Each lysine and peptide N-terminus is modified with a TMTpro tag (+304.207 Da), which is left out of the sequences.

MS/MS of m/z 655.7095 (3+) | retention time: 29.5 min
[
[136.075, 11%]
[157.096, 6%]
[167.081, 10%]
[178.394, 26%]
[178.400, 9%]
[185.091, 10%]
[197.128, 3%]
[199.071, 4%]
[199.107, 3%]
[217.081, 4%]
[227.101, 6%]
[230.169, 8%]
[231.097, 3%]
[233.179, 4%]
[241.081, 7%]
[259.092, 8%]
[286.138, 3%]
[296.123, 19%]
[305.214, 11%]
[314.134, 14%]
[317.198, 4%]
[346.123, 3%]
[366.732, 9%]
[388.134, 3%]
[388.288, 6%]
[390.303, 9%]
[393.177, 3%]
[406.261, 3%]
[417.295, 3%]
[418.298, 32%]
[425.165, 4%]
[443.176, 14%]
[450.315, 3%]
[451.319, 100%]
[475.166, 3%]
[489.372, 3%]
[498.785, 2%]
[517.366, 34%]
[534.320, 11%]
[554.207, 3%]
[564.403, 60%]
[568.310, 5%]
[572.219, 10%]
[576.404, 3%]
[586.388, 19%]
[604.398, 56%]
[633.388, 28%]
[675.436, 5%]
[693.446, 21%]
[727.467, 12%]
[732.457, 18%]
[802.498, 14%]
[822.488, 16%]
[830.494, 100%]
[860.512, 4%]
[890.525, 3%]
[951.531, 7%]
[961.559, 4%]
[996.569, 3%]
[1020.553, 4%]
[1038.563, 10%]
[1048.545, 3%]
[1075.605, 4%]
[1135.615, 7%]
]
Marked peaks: int(SP-CO) (157.096), int(SP-H2O) (167.081), int(SP) (185.091), int(SE-H2O) (199.071), int(PE-CO) (199.107), int(SE) (217.081), int(PE) (227.101), int(EE-CO) (231.097), int(EE-H2O) (241.081), int(EE) (259.092), int(SPE-H2O) (296.123), whole tag (305.214), int(SPE) (314.134), int(SEE) (346.123), int(EEE) (388.134), a1 (390.303), b1 (418.298), int(EPSE) (443.176), y1 (451.319), int(SEEE) (475.166), a2 (489.372), b2 (517.366), y2 (564.403), y7^2+ (568.310), int(PSEEE) (572.219), a3 (576.404), b3-H2O (586.388), b3 (604.398), y3-H2O (675.436), y3 (693.446), a5 (802.498), y4 (822.488), b5 (830.494), y5 (951.531), b7-H2O (996.569), y6-H2O (1020.553), y6 (1038.563), y7 (1135.615)
Candidate: IVSPEPSEEELK (90%)
Mods: only the fixed ones
Elemental formula: C75[13C]14H147N15[15N]4O29
Theoretical neutral mass: 1964.0963 Da
Precursor mass error: +5.3 ppm
Share of listed intensity explained: 77%
Bond coverage: 10 of 11
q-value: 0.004
Taxon: Saccharomyces cerevisiae
Neutral mass: 1964.107 Da
Residues whose order the peaks leave open: P4-E5

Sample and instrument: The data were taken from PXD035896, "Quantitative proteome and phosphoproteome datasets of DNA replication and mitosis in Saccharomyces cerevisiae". This one is from Saccharomyces cerevisiae. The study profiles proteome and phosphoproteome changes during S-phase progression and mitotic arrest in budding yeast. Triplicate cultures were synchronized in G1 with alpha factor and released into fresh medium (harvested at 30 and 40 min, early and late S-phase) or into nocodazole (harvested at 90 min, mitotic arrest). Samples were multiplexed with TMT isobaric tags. The sample: strain: W303; material: cells; genotype: wild type; medium: YEPD (yeast extract, peptone, glucose); method: TMT isobaric labelling. Peptides were produced with trypsin as the protease. The fragments were produced by HCD.